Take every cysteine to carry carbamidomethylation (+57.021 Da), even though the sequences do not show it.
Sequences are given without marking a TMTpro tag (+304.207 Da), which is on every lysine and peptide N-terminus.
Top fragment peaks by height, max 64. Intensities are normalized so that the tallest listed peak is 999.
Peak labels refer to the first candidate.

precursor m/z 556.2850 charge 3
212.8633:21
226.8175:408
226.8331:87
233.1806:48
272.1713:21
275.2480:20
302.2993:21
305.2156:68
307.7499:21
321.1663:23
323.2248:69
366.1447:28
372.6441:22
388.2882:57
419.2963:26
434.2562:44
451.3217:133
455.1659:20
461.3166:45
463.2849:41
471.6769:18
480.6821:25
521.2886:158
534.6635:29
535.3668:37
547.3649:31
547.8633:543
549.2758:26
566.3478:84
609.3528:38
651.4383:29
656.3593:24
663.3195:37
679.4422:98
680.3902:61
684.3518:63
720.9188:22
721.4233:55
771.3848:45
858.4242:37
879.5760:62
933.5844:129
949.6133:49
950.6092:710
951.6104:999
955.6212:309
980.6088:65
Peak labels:
y1 +K 451.32
y2 +D 566.35
y3 +N 680.39
b1 +E 434.26
b2 +S 521.29
b3 +Y 684.35
b4 +S 771.38
b5 +S 858.42
a3 656.36
tag ion 305.22
Sequence: ESYSSENDK
Match confidence: very likely, 90%
Chemical formula: C58[13C]14H113N13[15N]4O27; Monoisotopic mass: 1665.8343 Da; Mass error: -0.7 ppm; Matched intensity: 14%; Measured neutral mass: 1665.833 Da; Residues whose order the peaks leave open: none

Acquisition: Proteins were digested with trypsin. Which instrument? Orbitrap Fusion Lumos.